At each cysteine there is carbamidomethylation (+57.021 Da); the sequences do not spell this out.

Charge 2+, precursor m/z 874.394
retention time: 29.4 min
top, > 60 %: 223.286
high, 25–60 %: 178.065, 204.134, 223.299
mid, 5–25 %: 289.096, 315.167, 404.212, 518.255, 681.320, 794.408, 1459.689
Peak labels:
- 204.134: y2
- 404.212: y4
- 518.255: y5
- 681.320: y6
- 794.408: y7
- 1459.689: y15
- 289.096: b2
- 315.167: y3-H2O
Peptide: CQGGANAGHTIYNAEGK [90%]
Intensity explained: 48%
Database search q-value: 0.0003
Order not fixed by the main ion series: C1-Q2, G3-T10, A14-E15, G16-K17

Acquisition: The biological source of the sample is Cajanus cajan. Experimental condition: material: leaf. Cleaved with trypsin. Data acquired on Q Exactive HF.